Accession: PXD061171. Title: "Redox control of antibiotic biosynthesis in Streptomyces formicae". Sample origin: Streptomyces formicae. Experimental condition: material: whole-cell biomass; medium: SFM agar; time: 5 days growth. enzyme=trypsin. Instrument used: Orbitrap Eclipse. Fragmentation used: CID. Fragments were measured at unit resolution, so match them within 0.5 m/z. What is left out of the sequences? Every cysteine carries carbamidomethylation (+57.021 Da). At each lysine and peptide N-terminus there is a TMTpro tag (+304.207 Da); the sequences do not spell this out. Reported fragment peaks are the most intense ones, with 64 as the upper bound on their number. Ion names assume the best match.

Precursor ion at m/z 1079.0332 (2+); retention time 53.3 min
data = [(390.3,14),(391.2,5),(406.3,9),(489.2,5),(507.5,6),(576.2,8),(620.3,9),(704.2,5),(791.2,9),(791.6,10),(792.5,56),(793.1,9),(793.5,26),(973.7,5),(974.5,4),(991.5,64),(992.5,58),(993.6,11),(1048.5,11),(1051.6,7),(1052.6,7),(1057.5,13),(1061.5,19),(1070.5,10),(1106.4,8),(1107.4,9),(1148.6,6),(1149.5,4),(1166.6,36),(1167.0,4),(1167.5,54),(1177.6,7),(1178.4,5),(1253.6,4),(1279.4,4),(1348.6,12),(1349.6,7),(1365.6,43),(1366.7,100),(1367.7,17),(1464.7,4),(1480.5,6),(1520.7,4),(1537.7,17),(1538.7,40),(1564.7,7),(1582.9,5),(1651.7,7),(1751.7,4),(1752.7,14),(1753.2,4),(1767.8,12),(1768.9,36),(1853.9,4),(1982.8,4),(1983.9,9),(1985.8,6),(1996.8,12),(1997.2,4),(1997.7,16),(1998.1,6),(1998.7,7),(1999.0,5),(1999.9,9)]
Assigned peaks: y3 +SQR at 390.3, y5 +AD at 576.2, y7 +SQ at 791.6, y9 +SL at 991.5, y10 +D at 1106.4, y11 +A at 1177.6, y13 +ST at 1365.6, y14 +D at 1480.5, y15 +G at 1537.7, y17 +TL at 1751.7, b1 +T at 406.3, b2 +T at 507.5, b3 +L at 620.3, b5 +GD at 792.5, b8 +STA at 1051.6, b9 +D at 1166.6, b10 +S at 1253.6, b11 +L at 1366.7, b15 at 1767.8, y15-NH3 at 1520.7, b2-H2O at 489.2, b9-H2O at 1148.6, b13-NH3 at 1564.7, y13-NH3 or b11-H2O at 1348.6, y3 isotope at 391.2, b9-H2O isotope at 1149.5, y11 isotope at 1178.4, b11 isotope at 1367.7
Ranking:
1) TTLGDSTADSLSQADSQR, 0.99
Modifications: only the fixed ones; Formula: C80[13C]7H146N24[15N]2O37; Monoisotopic mass: 2156.0518 Da; Error: +0.0 ppm; Explained intensity: 51%; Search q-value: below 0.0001